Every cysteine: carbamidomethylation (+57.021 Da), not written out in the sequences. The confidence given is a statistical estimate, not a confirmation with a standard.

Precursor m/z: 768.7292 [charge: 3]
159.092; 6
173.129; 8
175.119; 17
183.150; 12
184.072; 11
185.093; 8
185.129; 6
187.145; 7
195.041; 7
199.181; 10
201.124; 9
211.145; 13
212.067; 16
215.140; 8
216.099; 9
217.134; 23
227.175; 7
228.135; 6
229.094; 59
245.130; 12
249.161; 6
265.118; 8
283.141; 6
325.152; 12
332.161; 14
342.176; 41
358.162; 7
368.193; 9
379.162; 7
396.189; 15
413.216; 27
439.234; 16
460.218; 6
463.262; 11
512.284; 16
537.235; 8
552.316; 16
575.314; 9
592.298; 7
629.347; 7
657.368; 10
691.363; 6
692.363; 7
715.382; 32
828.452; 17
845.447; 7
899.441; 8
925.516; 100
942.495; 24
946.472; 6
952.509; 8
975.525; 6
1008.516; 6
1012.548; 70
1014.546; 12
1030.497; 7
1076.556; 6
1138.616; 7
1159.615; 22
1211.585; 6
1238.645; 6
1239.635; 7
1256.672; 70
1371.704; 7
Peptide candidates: {"NNLAVYGTTNPFSPLYLYTR": "99%"}
PTMs: none
Chemical formula: C107H158N26O31
Mass error: +3.1 ppm
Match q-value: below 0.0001
Observed mass: 2303.166 Da
Assignments: 175.119 -> y1, 183.150 -> PL-CO internal, 185.093 -> SP internal, 185.129 -> LA internal, 211.145 -> PL internal, 212.067 -> b2-NH3, 216.099 -> TN internal, 217.134 -> PF-CO internal, 228.135 -> NL internal, 229.094 -> b2, 245.130 -> PF internal, 265.118 -> YT internal, 325.152 -> b3-NH3, 332.161 -> PFS internal, 342.176 -> b3, 396.189 -> b4-NH3, 413.216 -> b4, 439.234 -> y3, 460.218 -> TNPF internal, 463.262 -> y7++, 512.284 -> b5, 552.316 -> y4, 715.382 -> y5, 925.516 -> y7, 1012.548 -> y8, 1030.497 -> b10-H2O, 1159.615 -> y9, 1239.635 -> y10-NH3, 1256.672 -> y10

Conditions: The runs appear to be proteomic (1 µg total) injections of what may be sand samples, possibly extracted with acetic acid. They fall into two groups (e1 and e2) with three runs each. The sample was digested using trypsin. For these spectra the fragmentation method was HCD.